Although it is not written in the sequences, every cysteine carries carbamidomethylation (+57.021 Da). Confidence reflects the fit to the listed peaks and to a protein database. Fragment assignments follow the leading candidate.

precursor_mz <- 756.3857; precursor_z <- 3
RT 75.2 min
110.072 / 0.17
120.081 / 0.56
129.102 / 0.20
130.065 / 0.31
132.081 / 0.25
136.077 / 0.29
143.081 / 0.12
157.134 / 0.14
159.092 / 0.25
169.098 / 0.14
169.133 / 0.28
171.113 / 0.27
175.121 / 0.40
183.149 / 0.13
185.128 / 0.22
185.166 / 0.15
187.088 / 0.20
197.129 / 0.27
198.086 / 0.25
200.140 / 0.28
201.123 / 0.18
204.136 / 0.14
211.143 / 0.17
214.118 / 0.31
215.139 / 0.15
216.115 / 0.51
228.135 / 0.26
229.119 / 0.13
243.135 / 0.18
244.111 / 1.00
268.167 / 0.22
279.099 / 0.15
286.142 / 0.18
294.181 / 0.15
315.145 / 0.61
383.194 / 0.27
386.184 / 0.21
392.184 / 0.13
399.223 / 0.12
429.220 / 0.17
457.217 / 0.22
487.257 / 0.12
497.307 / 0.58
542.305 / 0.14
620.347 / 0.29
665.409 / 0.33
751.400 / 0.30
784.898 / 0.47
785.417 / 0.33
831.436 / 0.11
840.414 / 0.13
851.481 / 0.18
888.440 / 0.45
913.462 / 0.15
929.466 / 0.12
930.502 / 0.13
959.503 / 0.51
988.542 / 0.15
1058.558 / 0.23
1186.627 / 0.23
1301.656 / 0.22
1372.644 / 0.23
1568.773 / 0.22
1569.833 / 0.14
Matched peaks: Imm-H 110.07, Imm-F 120.08, int AA 143.08, int AL-CO 157.13, Imm-W 159.09, int PV-CO 169.13, y1 175.12, int AL 185.13, int PV 197.13, int QV-CO 200.14, int AAA 214.12, int LE-CO 215.14, a2 216.12, int QV 228.14, int LE 243.14, b2 244.11, int PVA 268.17, int VAD 286.14, b3 315.15, int PVAD 383.19, b4 386.18, b5 457.22, y5 620.35, y6 751.40, y14(2+) 784.90, y15-H2O(2+) 840.41, y7 888.44, y8 959.50, y9 1058.56, y10 1186.63, y11 1301.66, y14 1568.77
What it could be:
1. GWAAALEPVADQVAHMGQFLR - near certain
Elemental formula: C102H155N29O28S
Precursor mass error: +1.6 ppm
Intensity explained: 61%
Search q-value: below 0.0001
Species: Mycobacterium tuberculosis
Order not shown by the fragments: G1-W2, L6-E7, P8-A10, G17-L20
Likely also present: LGLDYVDLYLIHWPAPPVGK, 3+, precursor 756.08. Ions: b2 171.11, y2 204.14, b4 399.22, y5 497.31, y8 851.48, y9 988.54

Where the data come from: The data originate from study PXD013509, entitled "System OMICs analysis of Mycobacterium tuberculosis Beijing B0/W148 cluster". Origin (species): Mycobacterium tuberculosis. The protease here was trypsin. The experiment used Q Exactive as its mass spectrometer.